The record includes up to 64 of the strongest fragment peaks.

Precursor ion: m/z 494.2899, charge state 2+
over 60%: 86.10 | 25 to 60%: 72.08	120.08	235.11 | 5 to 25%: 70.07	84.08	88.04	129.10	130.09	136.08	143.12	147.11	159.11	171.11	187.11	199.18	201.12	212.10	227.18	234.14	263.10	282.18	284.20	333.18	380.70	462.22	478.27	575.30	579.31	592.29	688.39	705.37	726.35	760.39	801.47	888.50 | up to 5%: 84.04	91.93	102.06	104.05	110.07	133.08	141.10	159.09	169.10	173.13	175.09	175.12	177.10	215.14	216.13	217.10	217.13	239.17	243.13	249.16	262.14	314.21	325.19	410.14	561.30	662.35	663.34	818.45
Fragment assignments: {"72.08": "imm(V)", "84.04": "imm(E-H2O)", "84.08": "imm(K-NH3)", "86.10": "imm(L/I)", "88.04": "imm(D)", "102.06": "imm(E)", "129.10": "y(1)-H2O+", "130.09": "y(1)-NH3+", "147.11": "y(1)+", "159.11": "a(2)+", "169.10": "b(2)-H2O+", "173.13": "int SL-CO", "187.11": "b(2)+", "199.18": "int LL-CO", "201.12": "int SL", "215.14": "int LE-CO", "227.18": "int LL", "243.13": "int LE", "262.14": "y(2)+", "282.18": "b(3)-H2O+", "314.21": "int SLL", "333.18": "y(3)+", "462.22": "y(4)+", "575.30": "y(5)+", "688.39": "y(6)+", "801.47": "y(7)+", "888.50": "y(8)+"}
Call: VSLLLEADK
Probability correct: 99%
Could also be: none
Chemical formula: C44H78N10O15
Calculated monoisotopic mass: 986.5648 Da
Error: +0.4 ppm
Bond coverage: 8 of 8
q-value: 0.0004
From protein: LmbIH (COPRO5265_0061, B5Y6N6)
Taxon: Coprothermobacter proteolyticus
Measured neutral mass: 986.565 Da
Order not fixed by the main ion series: none

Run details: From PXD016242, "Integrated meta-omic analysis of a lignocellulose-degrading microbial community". Recorded for this sample: organism: SEM1b microbial consortium (Ruminiclostridium thermocellum, Coprothermobacter proteolyticus, Methanothermobacter thermautotrophicus and others); material: cells from culture; medium: spruce cellulose medium; time: 18 h. The digestion used trypsin. The peptide ions were fragmented by HCD; the mass spectrometer was Q Exactive.